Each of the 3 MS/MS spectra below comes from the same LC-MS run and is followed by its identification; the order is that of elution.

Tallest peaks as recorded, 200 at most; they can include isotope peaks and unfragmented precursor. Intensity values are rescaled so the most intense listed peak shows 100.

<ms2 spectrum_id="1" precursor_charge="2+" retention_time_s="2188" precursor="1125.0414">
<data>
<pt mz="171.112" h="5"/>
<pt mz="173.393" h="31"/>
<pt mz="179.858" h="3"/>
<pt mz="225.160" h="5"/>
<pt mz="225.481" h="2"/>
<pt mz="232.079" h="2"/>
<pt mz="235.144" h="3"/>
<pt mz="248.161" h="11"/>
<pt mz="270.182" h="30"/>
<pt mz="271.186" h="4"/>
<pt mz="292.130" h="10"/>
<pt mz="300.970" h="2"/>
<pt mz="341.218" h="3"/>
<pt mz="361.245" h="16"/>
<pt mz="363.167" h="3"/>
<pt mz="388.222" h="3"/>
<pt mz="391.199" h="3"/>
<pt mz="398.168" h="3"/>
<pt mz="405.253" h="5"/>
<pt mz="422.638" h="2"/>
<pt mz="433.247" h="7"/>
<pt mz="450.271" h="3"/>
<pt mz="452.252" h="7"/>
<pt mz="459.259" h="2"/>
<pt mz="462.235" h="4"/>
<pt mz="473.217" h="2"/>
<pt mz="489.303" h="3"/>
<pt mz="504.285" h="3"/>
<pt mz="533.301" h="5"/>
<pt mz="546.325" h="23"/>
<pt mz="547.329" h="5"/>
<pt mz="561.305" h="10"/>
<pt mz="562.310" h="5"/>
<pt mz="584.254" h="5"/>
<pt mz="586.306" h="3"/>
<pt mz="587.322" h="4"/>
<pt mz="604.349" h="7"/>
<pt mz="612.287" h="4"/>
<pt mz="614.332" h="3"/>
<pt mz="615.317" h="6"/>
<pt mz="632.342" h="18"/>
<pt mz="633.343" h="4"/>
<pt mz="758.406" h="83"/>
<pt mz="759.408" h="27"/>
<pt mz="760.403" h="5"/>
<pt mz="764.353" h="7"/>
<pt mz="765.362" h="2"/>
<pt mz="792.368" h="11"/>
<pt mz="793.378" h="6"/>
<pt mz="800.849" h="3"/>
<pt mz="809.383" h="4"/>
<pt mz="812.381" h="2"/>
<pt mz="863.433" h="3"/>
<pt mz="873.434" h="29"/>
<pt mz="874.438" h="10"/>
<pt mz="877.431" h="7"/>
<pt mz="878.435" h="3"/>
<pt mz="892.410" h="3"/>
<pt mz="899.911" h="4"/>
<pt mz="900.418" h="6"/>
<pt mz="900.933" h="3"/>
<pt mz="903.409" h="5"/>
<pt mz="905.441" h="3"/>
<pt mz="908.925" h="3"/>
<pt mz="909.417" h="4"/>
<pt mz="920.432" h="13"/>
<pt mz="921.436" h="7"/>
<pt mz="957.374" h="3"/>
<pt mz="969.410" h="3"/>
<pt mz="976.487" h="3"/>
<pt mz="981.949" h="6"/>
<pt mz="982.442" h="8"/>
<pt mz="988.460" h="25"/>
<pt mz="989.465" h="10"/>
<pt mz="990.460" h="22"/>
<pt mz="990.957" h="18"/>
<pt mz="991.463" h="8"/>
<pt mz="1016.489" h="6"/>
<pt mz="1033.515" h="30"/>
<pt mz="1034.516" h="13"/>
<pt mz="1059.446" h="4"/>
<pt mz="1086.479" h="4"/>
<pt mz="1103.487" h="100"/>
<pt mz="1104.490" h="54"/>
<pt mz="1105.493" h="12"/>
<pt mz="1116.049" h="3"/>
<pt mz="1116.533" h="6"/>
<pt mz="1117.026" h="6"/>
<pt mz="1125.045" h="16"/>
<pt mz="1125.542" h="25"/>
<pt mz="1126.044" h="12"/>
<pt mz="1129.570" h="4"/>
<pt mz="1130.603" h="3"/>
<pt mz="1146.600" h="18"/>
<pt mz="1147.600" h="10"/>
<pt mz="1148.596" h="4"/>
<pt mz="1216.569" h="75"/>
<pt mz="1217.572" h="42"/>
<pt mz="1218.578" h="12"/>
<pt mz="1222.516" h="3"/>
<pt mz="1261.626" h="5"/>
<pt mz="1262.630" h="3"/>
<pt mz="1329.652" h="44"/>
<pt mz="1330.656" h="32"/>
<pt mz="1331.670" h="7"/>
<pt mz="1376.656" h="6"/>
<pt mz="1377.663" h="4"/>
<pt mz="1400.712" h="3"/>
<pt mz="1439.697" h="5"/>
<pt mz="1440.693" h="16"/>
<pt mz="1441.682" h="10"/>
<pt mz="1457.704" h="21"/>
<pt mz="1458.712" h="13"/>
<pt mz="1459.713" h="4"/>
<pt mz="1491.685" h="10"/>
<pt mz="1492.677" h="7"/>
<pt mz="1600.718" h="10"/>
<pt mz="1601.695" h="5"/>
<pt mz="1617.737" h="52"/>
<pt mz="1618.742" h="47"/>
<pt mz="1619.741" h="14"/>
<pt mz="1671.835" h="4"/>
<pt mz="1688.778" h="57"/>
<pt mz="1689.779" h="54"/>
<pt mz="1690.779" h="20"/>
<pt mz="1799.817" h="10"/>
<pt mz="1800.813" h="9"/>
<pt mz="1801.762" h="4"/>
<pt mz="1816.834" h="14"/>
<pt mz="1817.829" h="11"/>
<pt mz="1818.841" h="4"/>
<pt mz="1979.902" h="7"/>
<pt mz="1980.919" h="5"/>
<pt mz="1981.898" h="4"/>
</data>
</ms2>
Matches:
1) GLVYQAC(+57.02)QLIDDDPDGQLTK [0.99]
Precursor mass error: +0.0 ppm
Explained intensity: 88%
Bonds covered: 16 of 19
Observed mass: 2248.068 Da
Ions assigned: 171.11 (b2), 248.16 (y2), 270.18 (b3), 271.19 (b3 13C), 292.13 (internal YQ), 361.25 (y3), 363.17 (internal YQA), 391.20 (internal VYQ), 398.17 (internal PDGQ), 405.25 (a4), 433.25 (b4), 462.24 (internal VYQA), 473.22 (internal AC(+57.02)QL), 489.30 (y4), 504.29 (internal LVYQ), 546.33 (y5), 547.33 (y5 13C), 561.31 (b5), 562.31 (b5 13C), 604.35 (a6), 614.33 (b6-18), 615.32 (b6-17), 632.34 (b6), 633.34 (b6 13C), 758.41 (y7), 759.41 (y7 13C), 792.37 (b7), 793.38 (b7 13C), 809.38 (y14^2), 873.43 (y8), 874.44 (y8 13C), 899.91 (y16-18^2), 900.42 (y16-17^2), 903.41 (b8-17), 908.93 (y16^2), 920.43 (b8), 921.44 (b8 13C), 981.95 (y17-17^2), 988.46 (y9), 989.47 (y9 13C), 990.46 (y17^2), 990.96 (y17^2 13C), 991.46 (y17^2 13C2), 1016.49 (b9-17), 1033.52 (b9), 1034.52 (b9 13C), 1103.49 (y10), 1104.49 (y10 13C), 1105.49 (y10 13C2), 1116.53 (precursor-17^2), 1117.03 (precursor-17^2 13C), 1125.05 (precursor^2), 1125.54 (precursor^2 13C), 1126.04 (precursor^2 13C2), 1129.57 (b10-17), 1146.60 (b10), 1147.60 (b10 13C), 1148.60 (b10 13C2), 1216.57 (y11), 1217.57 (y11 13C), 1218.58 (y11 13C2), 1261.63 (b11), 1262.63 (b11 13C), 1329.65 (y12), 1330.66 (y12 13C), 1331.67 (y12 13C2), 1376.66 (b12), 1377.66 (b12 13C), 1439.70 (y13-18), 1440.69 (y13-17), 1457.70 (y13), 1458.71 (y13 13C), 1459.71 (y13 13C2), 1491.69 (b13), 1492.68 (b13 13C), 1600.72 (y14-17), 1617.74 (y14), 1618.74 (y14 13C), 1619.74 (y14 13C2), 1688.78 (y15), 1689.78 (y15 13C), 1690.78 (y15 13C2), 1799.82 (y16-17), 1800.81 (y16-17 13C), 1816.83 (y16), 1817.83 (y16 13C), 1818.84 (y16 13C2), 1979.90 (y17), 1980.92 (y17 13C)

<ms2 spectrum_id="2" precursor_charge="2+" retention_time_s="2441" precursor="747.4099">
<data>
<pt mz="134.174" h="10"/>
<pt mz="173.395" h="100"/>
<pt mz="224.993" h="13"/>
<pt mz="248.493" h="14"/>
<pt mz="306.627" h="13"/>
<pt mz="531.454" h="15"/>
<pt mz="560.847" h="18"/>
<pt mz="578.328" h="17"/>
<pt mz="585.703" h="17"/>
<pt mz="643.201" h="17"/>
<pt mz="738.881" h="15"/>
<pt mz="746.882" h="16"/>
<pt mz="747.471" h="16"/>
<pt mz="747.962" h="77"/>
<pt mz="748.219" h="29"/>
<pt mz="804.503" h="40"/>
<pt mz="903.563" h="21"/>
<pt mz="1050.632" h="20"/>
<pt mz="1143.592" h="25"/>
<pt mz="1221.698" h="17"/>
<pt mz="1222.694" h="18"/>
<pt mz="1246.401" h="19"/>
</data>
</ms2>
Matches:
1) NGTGNFVLLGAVGFK [0.90]
Precursor mass error: +1.0 ppm
Explained intensity: 24%
Bonds covered: 5 of 14
Observed mass: 1492.805 Da
Ions assigned: 578.33 (y6), 804.50 (y8), 903.56 (y9), 1050.63 (y10), 1221.70 (y12), 1222.69 (y12 13C)

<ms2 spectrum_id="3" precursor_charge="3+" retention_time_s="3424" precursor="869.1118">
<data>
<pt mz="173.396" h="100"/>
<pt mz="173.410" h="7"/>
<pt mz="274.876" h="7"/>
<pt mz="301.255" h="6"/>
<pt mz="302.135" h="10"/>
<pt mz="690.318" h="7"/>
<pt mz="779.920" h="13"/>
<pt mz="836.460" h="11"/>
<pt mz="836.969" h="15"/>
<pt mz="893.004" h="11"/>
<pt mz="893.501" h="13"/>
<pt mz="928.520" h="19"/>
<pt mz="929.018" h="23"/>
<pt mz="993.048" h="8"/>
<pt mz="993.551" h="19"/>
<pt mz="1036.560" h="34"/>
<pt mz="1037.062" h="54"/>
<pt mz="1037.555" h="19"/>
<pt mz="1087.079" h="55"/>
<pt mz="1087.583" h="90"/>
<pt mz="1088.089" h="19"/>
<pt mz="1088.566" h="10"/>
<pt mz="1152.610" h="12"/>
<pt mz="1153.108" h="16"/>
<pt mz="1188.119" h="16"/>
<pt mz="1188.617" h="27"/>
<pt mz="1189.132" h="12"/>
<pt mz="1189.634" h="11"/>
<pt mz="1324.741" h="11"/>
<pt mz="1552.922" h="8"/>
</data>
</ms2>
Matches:
1) ETAMTSEALLSFAHEIVETLVASR [0.90]
Precursor mass error: +1.2 ppm
Explained intensity: 75%
Bonds covered: 10 of 23
Observed mass: 2604.314 Da
Ions assigned: 302.14 (b3), 779.92 (y14^2), 836.46 (y15^2), 836.97 (y15^2 13C), 893.00 (y16^2), 893.50 (y16^2 13C), 928.52 (y17^2), 929.02 (y17^2 13C), 993.05 (y18^2), 993.55 (y18^2 13C), 1036.56 (y19^2), 1037.06 (y19^2 13C), 1037.56 (y19^2 13C2), 1087.08 (y20^2), 1087.58 (y20^2 13C), 1088.09 (y20^2 13C2), 1152.61 (y21^2), 1153.11 (y21^2 13C), 1188.12 (y22^2), 1188.62 (y22^2 13C), 1324.74 (y12)

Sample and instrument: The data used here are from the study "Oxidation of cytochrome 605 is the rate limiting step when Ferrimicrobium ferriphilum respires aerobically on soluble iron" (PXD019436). Taxonomy: Ferrimicrobium acidiphilum DSM 19497. The sample: run type: fraction series; strain: DSM 19497; material: cells; fraction: basic reverse phase fraction 07. The proteins were cleaved with trypsin. The instrument was Orbitrap Fusion, and the fragmentation method was HCD.